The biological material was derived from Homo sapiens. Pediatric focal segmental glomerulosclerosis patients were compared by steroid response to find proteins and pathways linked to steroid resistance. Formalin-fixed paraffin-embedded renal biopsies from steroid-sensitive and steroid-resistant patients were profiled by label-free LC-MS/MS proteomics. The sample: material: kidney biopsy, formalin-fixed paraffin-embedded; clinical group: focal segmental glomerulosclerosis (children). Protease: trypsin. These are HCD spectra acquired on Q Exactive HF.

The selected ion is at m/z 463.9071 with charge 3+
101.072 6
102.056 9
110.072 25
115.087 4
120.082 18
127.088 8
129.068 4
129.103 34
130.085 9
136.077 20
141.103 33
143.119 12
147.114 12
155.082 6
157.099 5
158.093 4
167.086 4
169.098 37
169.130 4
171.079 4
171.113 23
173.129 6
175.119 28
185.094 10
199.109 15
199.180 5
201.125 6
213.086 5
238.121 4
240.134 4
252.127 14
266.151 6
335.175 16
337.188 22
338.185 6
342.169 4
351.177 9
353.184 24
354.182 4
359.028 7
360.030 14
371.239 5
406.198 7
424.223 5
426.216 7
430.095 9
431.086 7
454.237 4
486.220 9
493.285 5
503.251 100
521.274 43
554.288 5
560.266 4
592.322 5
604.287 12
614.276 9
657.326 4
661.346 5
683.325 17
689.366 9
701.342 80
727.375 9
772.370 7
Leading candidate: PAPAPSPAPTPAC(+57.02)R (0.99)
Elemental formula: C60H96N18O18S
Monoisotopic mass: 1388.6871 Da
Mass error: +8.9 ppm
Bond coverage: 9 of 13
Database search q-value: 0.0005
Taxon: Homo sapiens
Neutral mass: 1388.699 Da
Residues the ladder does not order: P1-A2, P5-S6, P11-C13
Interpreted peaks:
175.119: y1 +R
252.127: y4^2 +PAC(+57.02)
604.287: y5 +T
701.342: y6 +P
351.177: y6^2
772.370: y7 +A
169.098: b2 +PA
266.151: b3 +P
337.188: b4 +A
521.274: b6 +PS
689.366: b8 +PA
158.093: y1-17
486.220: y4-17
683.325: y6-18
342.169: y6-18^2
426.216: y8-18^2
141.103: a2
240.134: internal APA
353.184: internal PAPS